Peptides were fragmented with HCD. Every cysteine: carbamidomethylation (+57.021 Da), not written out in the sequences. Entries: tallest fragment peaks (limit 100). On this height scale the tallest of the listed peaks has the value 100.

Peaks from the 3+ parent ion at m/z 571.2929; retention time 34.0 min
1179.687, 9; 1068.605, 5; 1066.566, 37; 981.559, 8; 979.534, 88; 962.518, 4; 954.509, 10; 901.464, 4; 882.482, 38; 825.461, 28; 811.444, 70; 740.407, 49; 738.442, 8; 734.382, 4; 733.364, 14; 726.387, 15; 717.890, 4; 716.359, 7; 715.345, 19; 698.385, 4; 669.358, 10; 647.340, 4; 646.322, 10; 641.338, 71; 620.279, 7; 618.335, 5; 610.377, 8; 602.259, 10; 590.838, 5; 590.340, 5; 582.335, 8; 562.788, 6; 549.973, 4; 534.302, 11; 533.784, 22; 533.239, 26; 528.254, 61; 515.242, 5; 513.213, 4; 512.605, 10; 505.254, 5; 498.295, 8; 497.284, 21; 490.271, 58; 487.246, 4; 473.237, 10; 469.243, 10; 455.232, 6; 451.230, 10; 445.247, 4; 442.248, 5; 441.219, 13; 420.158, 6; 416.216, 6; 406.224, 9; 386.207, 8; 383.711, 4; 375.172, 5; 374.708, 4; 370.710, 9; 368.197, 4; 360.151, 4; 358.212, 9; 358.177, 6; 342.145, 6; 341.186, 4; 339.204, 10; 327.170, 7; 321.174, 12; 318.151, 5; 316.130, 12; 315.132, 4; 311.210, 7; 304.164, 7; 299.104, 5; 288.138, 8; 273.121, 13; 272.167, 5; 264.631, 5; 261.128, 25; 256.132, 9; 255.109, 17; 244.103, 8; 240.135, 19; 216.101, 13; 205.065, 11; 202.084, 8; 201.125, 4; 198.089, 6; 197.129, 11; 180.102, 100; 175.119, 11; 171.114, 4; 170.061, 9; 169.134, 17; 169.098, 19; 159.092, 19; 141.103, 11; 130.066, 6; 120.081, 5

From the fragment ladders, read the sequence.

At charge 3+, a precursor m/z of 571.2929 gives a neutral mass of 1710.857 Da.

Reading the y ions from the C-terminus, with water plus a proton (19.018) as the start:
y1 175.119: +156.101 = R
y2 304.164: +129.045 = E
y3 441.219: +137.055 = H
y4 528.254: +87.035 = S
y5 641.338: +113.084 = L/I
y6 740.407: +99.069 = V
y7 811.444: +71.037 = A
y8 882.482: +71.038 = A
y9 979.534: +97.052 = P
y10 1066.566: +87.032 = S
From the final y ion to the full peptide (MH+): 645.30 = an unresolved gap

Stepping through the b ions from the N-terminus, beginning from a proton (1.007):
b2 261.128: +260.121 = a gap consistent with L/I + M(+15.99), or P + Y
b3 318.151: +57.023 = G
b4 375.172: +57.021 = G
b6 533.239: +158.067 = a gap consistent with A + S, or G + T
b7 646.322: +113.083 = L/I
b8 733.364: +87.042 = S

Sequence with mass gaps: [260.121]GG[158.067]LSPAAVLSHER. Each L may be isoleucine.

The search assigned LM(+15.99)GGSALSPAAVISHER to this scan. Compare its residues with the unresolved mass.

260.121: LM(+15.99), 260.119 by calculation
158.067: SA, 158.069 by calculation
The peptide's calculated mass is 1710.872 Da.

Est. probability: 90%
Fragment ions: 979.534 = y9, 641.338 = y5, 811.444 = y7, 528.254 = y4, 490.271 = y9++, 740.407 = y6, 882.482 = y8, 1066.566 = y10, 533.239 = b6, 261.128 = b2, 533.784 = y10++, 240.135 = internal PAA, 715.345 = b8-H2O, 169.098 = internal PA, 726.387 = y15++, 733.364 = b8, 273.121 = internal GGSA, 441.219 = y3, 321.174 = y5++, 141.103 = internal PA-CO, 175.119 = y1, 197.129 = b2-CH4SO, 205.065 = internal M(+15.99)G, 669.358 = y13++, 469.243 = b6-CH4SO, 339.204 = internal PAAV, 646.322 = b7, 406.224 = y7++, 256.132 = internal SPA, 370.710 = y6++, 202.084 = internal GGS, 304.164 = y2, 375.172 = b4, 264.631 = y4++, 318.151 = b3, 962.518 = y9-NH3, 201.125 = internal LS, 171.114 = internal AV